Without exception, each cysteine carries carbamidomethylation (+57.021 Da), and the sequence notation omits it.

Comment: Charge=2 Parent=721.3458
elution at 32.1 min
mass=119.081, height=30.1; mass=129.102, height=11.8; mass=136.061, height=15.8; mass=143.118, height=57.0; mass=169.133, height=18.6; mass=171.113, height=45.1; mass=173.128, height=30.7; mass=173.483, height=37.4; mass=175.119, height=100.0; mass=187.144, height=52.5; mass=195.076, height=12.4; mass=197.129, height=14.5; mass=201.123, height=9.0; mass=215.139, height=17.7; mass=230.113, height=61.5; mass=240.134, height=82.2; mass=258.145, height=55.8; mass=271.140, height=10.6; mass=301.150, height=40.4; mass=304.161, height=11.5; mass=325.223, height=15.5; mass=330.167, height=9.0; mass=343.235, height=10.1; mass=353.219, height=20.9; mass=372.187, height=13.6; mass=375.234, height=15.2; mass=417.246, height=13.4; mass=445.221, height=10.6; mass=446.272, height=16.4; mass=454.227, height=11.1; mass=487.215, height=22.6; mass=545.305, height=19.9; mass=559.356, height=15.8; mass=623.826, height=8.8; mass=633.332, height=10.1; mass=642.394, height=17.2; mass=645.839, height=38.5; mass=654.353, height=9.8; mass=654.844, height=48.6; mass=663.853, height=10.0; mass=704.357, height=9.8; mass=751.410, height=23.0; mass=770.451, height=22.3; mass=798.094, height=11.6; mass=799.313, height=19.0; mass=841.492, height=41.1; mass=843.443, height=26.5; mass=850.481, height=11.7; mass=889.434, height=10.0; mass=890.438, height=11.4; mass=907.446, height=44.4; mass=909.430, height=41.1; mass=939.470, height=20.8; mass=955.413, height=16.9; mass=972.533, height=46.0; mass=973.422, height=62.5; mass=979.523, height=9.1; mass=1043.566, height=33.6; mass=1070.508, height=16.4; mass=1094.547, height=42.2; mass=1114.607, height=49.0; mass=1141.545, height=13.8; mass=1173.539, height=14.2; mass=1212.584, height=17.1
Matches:
  TQAAMAQT[+79.9663]LATVR [very high, 99%]
Modified residues: phosphorylation on T8
Formula: C56H101N18O22PS
Calculated monoisotopic mass: 1440.6796 Da
Mass error: -1.8 ppm
Cleavages seen: 8 of 12
Assigned peaks: y1 175.119, y3 375.234, y4 446.272, y5 559.356, y8 939.470, y9 1070.508, y10 1141.545, y11 1212.584, b2 230.113, b3 301.150, b4 372.187, y6-H3PO4 642.394, y7-H3PO4 770.451, y8-H3PO4 841.492, y9-H3PO4 972.533, y10-H3PO4 1043.566, y11-H3PO4 1114.607, internal QAA 271.140

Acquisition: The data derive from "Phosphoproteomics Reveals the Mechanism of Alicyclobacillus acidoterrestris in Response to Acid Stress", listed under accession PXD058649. Organism(s): Alicyclobacillus acidoterrestris. The study asks how the juice-spoilage bacterium Alicyclobacillus acidoterrestris responds to acid stress at the level of protein phosphorylation. Log-phase cells were moved into medium at pH 2.0, 2.5, 3.0 or 4.0 (control) for 20 or 60 minutes and analysed by quantitative phosphoproteomics. Conditions of this sample: material: cells; medium: AAM medium. Cleaved with trypsin. Fragmentation was carried out by HCD, with Q Exactive HF as the instrument.